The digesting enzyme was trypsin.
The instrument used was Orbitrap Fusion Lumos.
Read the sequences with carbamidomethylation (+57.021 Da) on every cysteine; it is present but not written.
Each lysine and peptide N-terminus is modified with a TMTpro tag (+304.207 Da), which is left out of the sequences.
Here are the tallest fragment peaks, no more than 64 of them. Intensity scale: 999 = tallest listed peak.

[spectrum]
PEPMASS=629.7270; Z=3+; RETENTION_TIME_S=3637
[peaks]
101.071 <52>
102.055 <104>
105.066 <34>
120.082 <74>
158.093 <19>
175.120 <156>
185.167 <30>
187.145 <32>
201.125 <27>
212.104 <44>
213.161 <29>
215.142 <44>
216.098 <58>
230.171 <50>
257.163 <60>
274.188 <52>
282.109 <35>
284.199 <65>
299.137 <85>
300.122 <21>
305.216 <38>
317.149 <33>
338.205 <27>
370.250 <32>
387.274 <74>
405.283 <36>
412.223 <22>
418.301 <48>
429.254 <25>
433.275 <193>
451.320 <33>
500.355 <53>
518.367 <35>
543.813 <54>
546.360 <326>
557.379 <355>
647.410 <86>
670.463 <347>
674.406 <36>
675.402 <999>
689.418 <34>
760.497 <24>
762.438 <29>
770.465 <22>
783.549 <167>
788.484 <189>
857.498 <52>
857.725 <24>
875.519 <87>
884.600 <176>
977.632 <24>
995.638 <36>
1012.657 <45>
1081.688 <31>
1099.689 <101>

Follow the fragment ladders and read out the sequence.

For the precursor at m/z 629.7270 in charge state 3+, the neutral mass is 1886.159 Da.

Reading from the C-terminal end, the y series starts at water plus a proton (19.018):
y1 175.120: +156.102 = R
y2 274.188: +99.068 = V
y3 387.274: +113.086 = L/I
y4 500.355: +113.081 = L/I
y5 557.379: +57.024 = G
y6 670.463: +113.084 = L/I
y7 783.549: +113.086 = L/I
y8 884.600: +101.051 = T
y9 1012.657: +128.057 = Q
y10 1099.689: +87.032 = S
From the last y ion to the intact peptide (MH+): 787.48 = an unassigned stretch

b-ion series, N-terminus onward, starting at 1.007 (a proton):
b? 433.275: +432.268 = a gap that fits Q, or A + G, after taking off the terminal +304.21 (order open)
b? 546.360: +113.085 = L/I
b? 675.402: +129.042 = E
b? 788.484: +113.082 = L/I
b? 875.519: +87.035 = S

The steps fix {432.268}LELSQTLLGLLVR, where a mass stands for residues that they leave open. L is written for L/I.

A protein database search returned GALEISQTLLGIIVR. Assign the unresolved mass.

432.268 Da is [TMTpro]-GA, whose residues add up to 432.266.
Calculated mass 1886.153 Da; observed 1886.159 Da.

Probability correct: 99%
Annotation: 175.120: y1, 274.188: y2, 387.274: y3, 500.355: y4, 557.379: y5, 670.463: y6, 783.549: y7, 884.600: y8, 1012.657: y9, 1099.689: y10, 433.275: b2, 546.360: b3, 675.402: b4, 788.484: b5, 875.519: b6, 158.093: y1-NH3, 257.163: y2-NH3, 370.250: y3-NH3, 995.638: y9-NH3, 405.283: a2, 518.367: a3, 647.410: a4, 760.497: a5, 185.167: IV-CO internal, 187.145: TL-CO internal, 201.125: IS internal, 213.161: IV internal, 215.142: TL internal, 216.098: SQ internal, 284.199: LLG internal, 299.137: SQT-H2O internal, 317.149: SQT internal, 101.071: immonium Q, 102.055: immonium E, 305.216: whole tag